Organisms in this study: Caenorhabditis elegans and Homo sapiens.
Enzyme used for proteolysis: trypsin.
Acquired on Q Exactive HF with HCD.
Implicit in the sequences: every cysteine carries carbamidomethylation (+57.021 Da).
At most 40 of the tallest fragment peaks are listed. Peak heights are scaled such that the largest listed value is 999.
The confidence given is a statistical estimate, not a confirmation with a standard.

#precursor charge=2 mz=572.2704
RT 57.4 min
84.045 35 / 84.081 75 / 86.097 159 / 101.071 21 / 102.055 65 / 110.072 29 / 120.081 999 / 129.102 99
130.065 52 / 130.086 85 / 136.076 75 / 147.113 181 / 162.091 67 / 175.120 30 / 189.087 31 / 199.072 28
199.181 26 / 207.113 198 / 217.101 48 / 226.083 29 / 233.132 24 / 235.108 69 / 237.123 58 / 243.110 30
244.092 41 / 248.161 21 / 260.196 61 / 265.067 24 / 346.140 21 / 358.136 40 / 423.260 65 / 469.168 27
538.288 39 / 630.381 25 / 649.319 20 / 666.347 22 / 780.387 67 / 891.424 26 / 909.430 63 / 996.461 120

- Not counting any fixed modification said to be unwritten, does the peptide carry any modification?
  No reportable modification.

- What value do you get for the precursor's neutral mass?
  It is 1142.526 Da, since (m/z − 1.00728) × 2 gives that value.

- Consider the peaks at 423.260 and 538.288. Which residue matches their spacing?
  Taking the difference yields 115.028, in agreement with aspartate (D), residue mass 115.027.

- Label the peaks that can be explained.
  120.081 Imm-F | 207.113 a2 | 147.113 y1 | 86.097 Imm-L/I | 996.461 y8 | 129.102 y1-H2O | 130.086 y1-NH3 | 136.076 Imm-Y | 84.081 Imm-K-NH3 | 235.108 b2 | 780.387 y6 | 423.260 y3 | 102.055 Imm-E | 909.430 y7 | 260.196 y2 | 217.101 b2-H2O | 244.092 internal-EN | 358.136 internal-NQD | 538.288 y4 | 84.045 Imm-E-H2O | 243.110 internal-NQ | 226.083 internal-EN-H2O | 891.424 y7-H2O | 666.347 y5 | 346.140 b3-H2O | 101.071 Imm-Q | 649.319 y5-NH3

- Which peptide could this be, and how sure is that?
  {"FSENQDYLK": "99%"}

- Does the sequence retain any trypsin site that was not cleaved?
  It has none.

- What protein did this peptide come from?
  AMPK1_CBM domain-containing protein (CELE_F46H5.7, H2L049, Caenorhabditis elegans), residues 267 to 275.